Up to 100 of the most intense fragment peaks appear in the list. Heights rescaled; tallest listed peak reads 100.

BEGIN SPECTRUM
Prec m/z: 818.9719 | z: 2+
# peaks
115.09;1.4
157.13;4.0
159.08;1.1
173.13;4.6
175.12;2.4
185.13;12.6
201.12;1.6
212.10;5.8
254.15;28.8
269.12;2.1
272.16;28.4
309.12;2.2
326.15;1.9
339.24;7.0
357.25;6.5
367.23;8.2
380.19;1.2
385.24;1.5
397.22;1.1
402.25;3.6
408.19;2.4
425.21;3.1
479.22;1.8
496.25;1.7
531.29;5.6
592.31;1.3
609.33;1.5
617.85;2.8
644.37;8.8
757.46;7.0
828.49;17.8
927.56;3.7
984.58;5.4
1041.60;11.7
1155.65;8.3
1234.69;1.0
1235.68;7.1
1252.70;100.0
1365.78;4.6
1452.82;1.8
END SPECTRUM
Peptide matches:
#1 IASLPNGGVALLENLR - very high, 99%
PTMs: none | Elemental formula: C72H125N21O22 | Precursor error: -1.0 ppm | Share of listed intensity explained: 92% | Bonds covered: 13 of 15 | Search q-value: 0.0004 | From protein: Phosphoglycerate kinase (pgk, P74421) | Position in protein: 107-122 | Observed mass: 1635.929 Da | Order not shown by the fragments: I1-A2, N14-L15
Peak assignments: 157.13 = a2, 159.08 = int(AS), 173.13 = int(SL-CO), 175.12 = y1, 185.13 = b2, 201.12 = int(SL), 212.10 = int(PN), 254.15 = b3-H2O, 269.12 = int(PNG), 272.16 = b3, 326.15 = int(PNGG), 357.25 = a4, 367.23 = b4-H2O, 385.24 = b4, 402.25 = y3, 425.21 = int(PNGGV), 496.25 = int(PNGGVA), 531.29 = y4, 617.85 = y12-H2O++, 644.37 = y5, 757.46 = y6, 828.49 = y7, 927.56 = y8, 984.58 = y9, 1041.60 = y10, 1155.65 = y11, 1234.69 = y12-H2O, 1252.70 = y12, 1365.78 = y13, 1452.82 = y14

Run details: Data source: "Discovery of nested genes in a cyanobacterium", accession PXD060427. Species: Synechocystis sp. PCC 6803. High-density culture, rhamnose induction 24 h, bead lysis, DDM solubilisation, anti-FLAG M2 co-IP, FLAG peptide elution; Lys-C/trypsin digestion, StageTip cleanup; EASY-nLC 1200 C18 36 min gradient, Q Exactive HF DDA top7 HCD. Sample details: strain: PCC 6803; material: cells; genotype: wild type with plasmid pVZ322S expressing Chr1_116115-3xFLAG; treatment: bait: Chr1_116115-3xFLAG; time: 24 h after rhamnose induction; medium: CD medium (high-density cultivation); extract: anti-FLAG co-immunoprecipitation eluate. The protease here was trypsin. Tandem mass spectra were obtained on Q Exactive HF. The software merged each recognised isotope cluster into one peak at charge 1.